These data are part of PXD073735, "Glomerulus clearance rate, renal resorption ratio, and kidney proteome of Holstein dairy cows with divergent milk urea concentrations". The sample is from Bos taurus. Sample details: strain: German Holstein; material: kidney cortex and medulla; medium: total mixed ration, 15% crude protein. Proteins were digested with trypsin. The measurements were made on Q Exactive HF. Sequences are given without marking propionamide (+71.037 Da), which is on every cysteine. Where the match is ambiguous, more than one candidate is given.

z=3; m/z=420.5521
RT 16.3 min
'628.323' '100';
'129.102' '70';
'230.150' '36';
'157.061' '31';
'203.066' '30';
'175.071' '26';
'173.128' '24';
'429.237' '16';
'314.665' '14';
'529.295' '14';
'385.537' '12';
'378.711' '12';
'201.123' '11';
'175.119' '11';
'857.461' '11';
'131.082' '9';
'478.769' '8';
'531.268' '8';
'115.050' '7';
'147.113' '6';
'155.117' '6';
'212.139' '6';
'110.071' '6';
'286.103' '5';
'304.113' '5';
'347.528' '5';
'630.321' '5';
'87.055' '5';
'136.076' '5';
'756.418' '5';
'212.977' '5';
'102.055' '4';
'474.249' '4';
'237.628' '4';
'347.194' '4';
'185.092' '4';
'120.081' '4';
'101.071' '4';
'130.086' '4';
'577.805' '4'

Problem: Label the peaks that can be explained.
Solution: 175.119 (y1+ +R), 474.249 (y4+ +PAM), 237.628 (y4++), 531.268 (y5+ +G), 628.323 (y6+ +P), 314.665 (y6++), 756.418 (y7+ +K), 378.711 (y7++), 857.461 (y8+ +T), 429.237 (y8++), 478.769 (y9++ +V), 529.295 (y10++ +T), 203.066 (b2+ +SD), 304.113 (b3+ +T), 577.805 (y11-H2O++), 286.103 (b3-H2O+), 175.071 (a2+), 630.321 (prec++), 173.128 (TV-CO internal), 201.123 (TV internal), 212.139 (TK-H2O internal), 230.150 (TK internal)

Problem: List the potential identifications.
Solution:
1. SDTVTKPGPAMR 99%